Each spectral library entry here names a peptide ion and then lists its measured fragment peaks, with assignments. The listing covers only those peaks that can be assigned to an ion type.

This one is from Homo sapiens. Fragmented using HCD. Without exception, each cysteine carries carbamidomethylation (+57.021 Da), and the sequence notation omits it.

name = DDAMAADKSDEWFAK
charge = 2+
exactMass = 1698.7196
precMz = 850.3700
- 120.081  239 imm F
- 129.103  167 y1-H2O
- 147.113  154 y1
- 159.092  93 imm W
- 218.150  413 y2
- 231.061  244 b2
- 274.100  102 a3
- 302.100  999 b3
- 365.219  181 y3
- 433.136  128 b4
- 504.177  151 b5
- 551.301  175 y4
- 634.303  134 y11²⁺
- 680.339  162 y5
- 882.398  157 y7
- 1125.526  387 y9
- 1196.554  423 y10
- 1267.598  412 y11
$$$$
Certainty: high

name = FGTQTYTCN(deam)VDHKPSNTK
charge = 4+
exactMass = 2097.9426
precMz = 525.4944
- 147.113  999 y1
- 177.102  186 a2
- 205.096  315 b2
- 230.149  220 y2-H2O
- 248.160  875 y2
- 288.134  162 b3-H2O
- 406.224  359 y7²⁺
- 434.204  183 b4
- 513.271  224 y9²⁺
- 517.240  606 b5-H2O
- 535.251  282 b5
- 546.288  980 y5
- 570.785  477 y10²⁺
- 641.795  219 y11-H2O²⁺
- 650.800  526 y11²⁺
- 674.387  251 y6
- 680.303  211 b6-H2O
- 692.323  264 y12-H2O²⁺
- 701.326  831 y12²⁺
- 774.352  158 y13-NH3²⁺
- 782.858  192 y13²⁺
- 811.447  378 y7
- 824.372  165 y14-H2O²⁺
$$$$
Certainty: high

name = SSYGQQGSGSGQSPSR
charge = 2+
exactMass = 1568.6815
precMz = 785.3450
- 136.075  594 imm Y
- 175.118  93 y1
- 186.087  110 internal-GQ
- 320.123  220 b3-H2O
- 349.150  105 internal-YGQ
- 359.202  322 y3
- 446.234  190 y4
- 505.195  67 b5-H2O
- 523.211  71 b5
- 557.259  58 y5-NH3
- 579.265  85 y12-H2O²⁺
- 631.312  187 y6
- 718.347  161 y7
- 775.361  303 y8
- 862.396  282 y9
- 919.421  999 y10
- 1030.466  91 y11-NH3
- 1047.481  598 y11
- 1175.525  59 y12
- 1232.547  190 y13
$$$$
Certainty: high

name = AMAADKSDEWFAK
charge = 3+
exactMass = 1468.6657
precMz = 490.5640
- 115.087  92 internal-AA-CO
- 120.081  184 imm F
- 129.103  537 y1-H2O
- 130.086  135 y1-NH3
- 143.082  88 internal-AA
- 147.113  210 y1
- 159.092  134 imm W
- 175.090  996 a2
- 200.140  47 y2-H2O
- 203.085  353 b2
- 218.150  281 y2
- 244.130  142 internal-DK
- 258.109  66 internal-AAD
- 274.122  51 b3
- 315.166  27 internal-ADK
- 332.107  39 internal-SDE
- 365.219  190 y3
- 386.204  31 internal-AADK
- 497.240  27 y8-NH3²⁺
- 505.752  175 y8²⁺
- 518.187  58 internal-SDEW
- 551.298  154 y4
- 554.261  29 y9-H2O²⁺
- 554.756  36 y9-NH3²⁺
- 563.266  226 y9²⁺
- 589.780  31 y10-H2O²⁺
- 598.783  349 y10²⁺
- 625.297  46 y11-H2O²⁺
- 625.799  50 y11-H2O²⁺ 13C
- 634.302  999 y11²⁺
- 662.330  22 y5-H2O
- 680.340  133 y5
- 699.821  94 y12²⁺
- 795.368  158 y6
- 864.386  60 y7-H2O
- 882.399  586 y7
- 1010.499  102 y8
- 1125.525  122 y9
- 1196.564  22 y10
$$$$
Certainty: high

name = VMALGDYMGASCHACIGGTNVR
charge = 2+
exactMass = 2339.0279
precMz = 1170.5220
- 136.075  73 imm Y
- 157.133  85 internal-AL-CO
- 175.119  164 y1
- 185.128  97 internal-AL
- 203.085  75 internal-MA
- 203.121  354 a2
- 231.116  759 b2
- 286.140  123 internal-LGD
- 302.153  834 b3
- 316.168  59 internal-MAL
- 357.177  164 internal-ALGD
- 373.190  61 internal-MALG
- 388.230  82 y3
- 489.279  55 y4
- 546.299  160 y5
- 569.276  55 b6-H2O
- 587.287  75 b6
- 603.320  589 y6
- 716.404  225 y7
- 722.357  98 a7
- 730.333  101 y14²⁺
- 750.352  84 b7
- 795.853  75 y15²⁺
- 796.352  122 y15²⁺ 13C
- 876.437  479 y8
- 947.474  617 y9
- 963.408  179 y18²⁺
- 1019.945  139 y19²⁺
- 1055.468  119 y20²⁺
- 1067.513  76 y10-NH3
- 1084.530  328 y10
- 1244.561  200 y11
- 1331.593  516 y12
- 1402.631  254 y13
- 1459.652  999 y14
- 1590.693  398 y15
- 1753.761  207 y16
- 1754.758  279 y16 13C
- 1925.807  440 y18
$$$$
Certainty: high